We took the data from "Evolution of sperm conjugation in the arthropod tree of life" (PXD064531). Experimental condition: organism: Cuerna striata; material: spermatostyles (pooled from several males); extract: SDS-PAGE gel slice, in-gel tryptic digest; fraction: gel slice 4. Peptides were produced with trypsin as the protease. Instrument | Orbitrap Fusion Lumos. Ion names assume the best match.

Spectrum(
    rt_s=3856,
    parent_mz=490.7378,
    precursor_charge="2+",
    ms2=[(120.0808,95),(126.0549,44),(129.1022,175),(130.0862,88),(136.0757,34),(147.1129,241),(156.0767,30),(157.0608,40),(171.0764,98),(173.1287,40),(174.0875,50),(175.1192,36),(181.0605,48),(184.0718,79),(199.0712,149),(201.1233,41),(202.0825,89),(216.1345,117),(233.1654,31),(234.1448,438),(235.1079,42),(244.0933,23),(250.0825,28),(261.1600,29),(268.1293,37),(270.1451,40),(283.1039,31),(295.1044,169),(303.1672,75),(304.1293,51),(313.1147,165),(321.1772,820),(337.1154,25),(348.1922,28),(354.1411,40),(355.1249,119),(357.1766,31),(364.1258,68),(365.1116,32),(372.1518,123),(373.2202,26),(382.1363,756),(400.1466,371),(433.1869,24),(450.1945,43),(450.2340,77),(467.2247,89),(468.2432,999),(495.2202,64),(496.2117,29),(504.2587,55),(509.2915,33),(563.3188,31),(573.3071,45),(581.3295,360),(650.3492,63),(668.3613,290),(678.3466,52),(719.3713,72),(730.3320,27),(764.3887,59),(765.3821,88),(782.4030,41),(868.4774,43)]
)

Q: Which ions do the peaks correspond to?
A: y1 +K = 147.1129 | y2 +S = 234.1448 | y3 +S = 321.1772 | y4 +F = 468.2432 | y5 +L = 581.3295 | y6 +S = 668.3613 | y7 +N = 782.4030 | b2 +(pyro)-QS = 199.0712 | b3 +N = 313.1147 | b4 +S = 400.1466 | y1-H2O = 129.1022 | y1-NH3 = 130.0862 | y2-H2O = 216.1345 | y3-H2O = 303.1672 | y4-H2O = 450.2340 | y5-H2O = 563.3188 | y6-H2O = 650.3492 | y7-H2O = 764.3887 | y7-NH3 = 765.3821 | b2-H2O = 181.0605 | b3-H2O = 295.1044 | b4-H2O = 382.1363 | b5-H2O = 495.2202 | a2 = 171.0764 | a4 = 372.1518 | SL-CO internal = 173.1287 | SN-CO internal = 174.0875 | SN-H2O internal = 184.0718 | SL internal = 201.1233 | SN internal = 202.0825 | LF-CO internal = 233.1654 | FS internal = 235.1079 | LF internal = 261.1600 | SLF internal = 348.1922 | immonium F = 120.0808

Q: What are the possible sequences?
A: (pyro)-QSNSLFSSK (almost certain)

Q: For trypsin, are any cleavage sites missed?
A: No, none.

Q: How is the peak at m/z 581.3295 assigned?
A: The peak at m/z 581.3295 comes from y5, that is, the last 5 residues (LFSSK), charge 1+.